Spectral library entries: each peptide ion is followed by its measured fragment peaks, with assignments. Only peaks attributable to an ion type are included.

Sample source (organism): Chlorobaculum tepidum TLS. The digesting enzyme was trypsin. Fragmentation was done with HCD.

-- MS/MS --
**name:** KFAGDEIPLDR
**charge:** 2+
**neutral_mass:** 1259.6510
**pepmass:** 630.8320
质荷比;相对强度;归属
244.092;6.9;int(AGD)
258.160;9.4;b_2-H2O
358.161;24.3;int(DEI)
386.201;8.9;y_3-NH3
403.230;29.4;y_3
483.256;14.1;y_4-NH3
500.283;42.9;y_4
613.372;26.2;y_5
742.410;30.4;y_6
857.432;12.8;y_7
914.456;43.1;y_8
985.494;100.0;y_9
1132.561;64.5;y_10
Estimated confidence: near certain

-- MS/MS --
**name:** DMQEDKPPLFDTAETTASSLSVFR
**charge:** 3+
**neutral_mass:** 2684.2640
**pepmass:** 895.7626
质荷比;相对强度;归属
199.071;10.1;int(DT-H2O)
201.086;12.7;int(AE)
201.123;11.0;int(SL)
217.082;11.9;int(DT)
219.079;55.0;a_2
230.113;12.0;int(QE-CO)
240.097;9.6;int(QE-H2O)
244.129;11.7;int(DK)
247.075;16.9;b_2
258.108;18.4;int(QE)
263.103;8.0;int(FD)
305.160;13.1;y_2-NH3
308.197;12.7;int(PPL)
322.188;17.9;y_2
341.182;9.0;int(DKP)
375.134;19.9;b_3
421.255;17.5;y_3
508.287;38.4;y_4
570.292;29.8;int(PPLFD)
619.202;8.6;b_5
621.372;20.3;y_5
700.314;10.1;b_12-H2O 2+
708.403;39.3;y_6
795.435;100.0;y_7
866.472;82.6;y_8
949.507;15.2;y_9-H2O
967.518;67.7;y_9
1054.484;18.3;b_9
1068.567;79.4;y_10
1179.603;20.4;y_11-H2O
1197.609;50.5;y_11
1201.551;16.3;b_10
1268.656;28.6;y_12
1484.718;10.2;y_14
Estimated confidence: near certain

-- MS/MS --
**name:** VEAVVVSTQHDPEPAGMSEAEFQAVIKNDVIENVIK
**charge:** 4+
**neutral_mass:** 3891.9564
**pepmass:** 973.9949
质荷比;相对强度;归属
185.165;6.2;int(VI-CO)
199.144;12.8;int(VV)
201.087;15.0;int(EA)
201.123;58.8;a_2
213.160;5.4;int(VI)
226.118;14.7;int(PAG)
227.103;5.3;int(PE)
229.118;98.7;b_2
253.093;19.4;int(HD)
260.197;16.4;y_2
270.182;12.0;int(AVV)
276.134;8.9;int(FQ)
282.145;5.1;b_3-H2O
288.119;5.2;int(SEA)
300.155;100.0;b_3
329.146;5.7;int(NDV)
371.229;23.5;a_4
381.151;5.1;int(QHD)
399.224;40.6;b_4
473.308;14.5;y_4
479.188;8.9;int(HDPE)
482.199;6.8;int(TQHD)
498.292;16.2;b_5
573.233;5.9;int(PAGMSE)
602.349;9.3;y_5
715.434;6.7;y_6
814.502;9.1;y_7
929.531;6.9;y_8
1025.561;10.9;y_9-H2O
1043.570;22.5;y_9
1073.565;9.9;y_19 2+
1165.581;17.2;b_11
1167.597;10.2;y_21 2+
1171.663;27.5;y_10
1251.643;13.2;y_23 2+
1252.148;22.3;y_23 2+ isotope
1284.747;26.0;y_11
1364.688;11.1;y_25 2+
1365.196;21.0;y_25 2+ isotope
1383.817;14.2;y_12
1391.670;17.2;b_13
1454.852;14.9;y_13
Estimated confidence: near certain